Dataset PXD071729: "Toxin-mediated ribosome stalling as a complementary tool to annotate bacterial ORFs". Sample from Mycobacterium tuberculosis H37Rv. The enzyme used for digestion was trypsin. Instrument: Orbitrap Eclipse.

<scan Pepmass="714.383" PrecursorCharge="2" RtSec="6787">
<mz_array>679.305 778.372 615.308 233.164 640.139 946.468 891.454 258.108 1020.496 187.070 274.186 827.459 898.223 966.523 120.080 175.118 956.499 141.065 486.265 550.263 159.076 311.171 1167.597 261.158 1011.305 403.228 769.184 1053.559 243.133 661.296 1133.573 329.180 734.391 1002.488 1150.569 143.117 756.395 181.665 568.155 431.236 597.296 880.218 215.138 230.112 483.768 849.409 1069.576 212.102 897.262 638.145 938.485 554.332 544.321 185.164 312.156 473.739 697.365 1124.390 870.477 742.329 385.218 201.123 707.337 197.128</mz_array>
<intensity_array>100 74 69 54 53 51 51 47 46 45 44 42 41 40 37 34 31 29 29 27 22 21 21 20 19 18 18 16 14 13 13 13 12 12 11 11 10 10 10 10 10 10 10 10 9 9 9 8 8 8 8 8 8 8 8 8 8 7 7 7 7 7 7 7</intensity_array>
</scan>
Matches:
1) FLNSPLSDFFIK, good
Modifications: none
Elemental formula: C70H102N14O18
Monoisotopic mass: 1426.7497 Da
Explained intensity: 15%
Cleavages seen: 5 of 11
Organism: Mycobacterium tuberculosis
Observed mass: 1426.751 Da
Peak annotations: imm F = 120.080, a2 = 233.164, b2 = 261.158, y8(2+) = 483.768, y4 = 554.332, y6 = 756.395, y8 = 966.523, y9 = 1053.559, y10 = 1167.597